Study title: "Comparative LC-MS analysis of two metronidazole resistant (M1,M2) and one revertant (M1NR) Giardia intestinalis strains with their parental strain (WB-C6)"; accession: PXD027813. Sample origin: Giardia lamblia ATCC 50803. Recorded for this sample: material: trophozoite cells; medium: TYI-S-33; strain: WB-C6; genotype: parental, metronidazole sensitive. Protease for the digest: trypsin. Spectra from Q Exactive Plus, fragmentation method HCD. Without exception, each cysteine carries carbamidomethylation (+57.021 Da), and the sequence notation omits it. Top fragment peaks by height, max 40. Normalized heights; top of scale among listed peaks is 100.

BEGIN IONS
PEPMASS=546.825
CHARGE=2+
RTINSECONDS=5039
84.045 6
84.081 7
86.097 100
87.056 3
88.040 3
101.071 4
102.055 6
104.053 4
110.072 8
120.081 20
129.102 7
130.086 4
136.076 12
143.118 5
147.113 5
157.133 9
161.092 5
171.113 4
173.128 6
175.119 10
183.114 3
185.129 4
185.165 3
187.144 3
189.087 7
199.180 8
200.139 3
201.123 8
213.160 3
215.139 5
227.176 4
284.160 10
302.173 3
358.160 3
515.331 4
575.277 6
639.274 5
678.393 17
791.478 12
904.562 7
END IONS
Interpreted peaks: 86.097 imm(L/I), 678.393 y(5), 791.478 y(6), 136.076 imm(Y), 175.119 y(1), 284.160 b(3)-H2O, 199.180 int(LL-CO), 201.123 int(SL), 189.087 b(2), 904.562 y(7), 173.128 int(SL-CO), 161.092 a(2), 515.331 y(4), 227.176 int(LL), 87.056 imm(N), 183.114 int(SL-H2O), 302.173 b(3)
Leading candidate: TSLLYNILR
Confidence in the match: 0.99
Monoisotopic mass: 1091.6339 Da; Backbone bonds with an ion: 5 of 8; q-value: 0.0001; Residues whose order the peaks leave open: T1-S2, N6-L8